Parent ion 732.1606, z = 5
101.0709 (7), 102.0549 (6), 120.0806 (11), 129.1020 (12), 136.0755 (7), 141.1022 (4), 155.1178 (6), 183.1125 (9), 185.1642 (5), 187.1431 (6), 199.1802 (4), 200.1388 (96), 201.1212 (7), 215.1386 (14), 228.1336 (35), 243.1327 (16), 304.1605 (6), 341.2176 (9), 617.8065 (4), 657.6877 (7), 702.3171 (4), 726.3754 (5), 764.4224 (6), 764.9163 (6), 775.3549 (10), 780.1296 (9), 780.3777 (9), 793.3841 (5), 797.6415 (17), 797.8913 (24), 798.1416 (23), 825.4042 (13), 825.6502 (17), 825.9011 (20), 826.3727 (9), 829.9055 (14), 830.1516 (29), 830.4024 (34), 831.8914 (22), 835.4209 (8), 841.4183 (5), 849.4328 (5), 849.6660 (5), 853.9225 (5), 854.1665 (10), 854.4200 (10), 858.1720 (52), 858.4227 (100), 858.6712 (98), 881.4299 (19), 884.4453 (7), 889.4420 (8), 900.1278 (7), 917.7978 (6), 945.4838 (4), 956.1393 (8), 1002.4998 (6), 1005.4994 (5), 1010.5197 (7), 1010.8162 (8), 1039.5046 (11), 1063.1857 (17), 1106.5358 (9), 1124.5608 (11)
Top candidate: NILEASYDTKFEEINKVLFGREEGQQQGEER
Match confidence: fairly high, 90%
Modified residues: none
Molecular formula: C158H246N44O56
Bond coverage: 13 of 30
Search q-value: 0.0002
Measured neutral mass: 3655.767 Da
Order not shown by the fragments: N1-I2, S6-Y7, T9-K10, F11-I14, F19-E29, E30-R31
Fragment annotation: {"a2": 200.1388, "b2": 228.1336, "y14++": 831.8914, "y15++": 881.4299, "y27+++": 1063.1857, "y26+++": 1039.5046, "Imm-F": 120.0806, "y13++": 775.3549, "b3": 341.2176, "y24+++": 956.1393, "Imm-Q": 101.0709, "Imm-Y": 136.0755, "y17++": 1002.4998, "Imm-E": 102.0549, "y23+++": 917.7978, "y2": 304.1605, "y21+++": 841.4183, "y16++": 945.4838}

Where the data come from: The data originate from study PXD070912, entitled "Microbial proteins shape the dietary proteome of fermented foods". The sample: material: tempeh; extract: SDS lysate, S-Trap tryptic peptides. Proteolysis: trypsin. The instrument in this experiment was Orbitrap Exploris 480; ions were fragmented by HCD.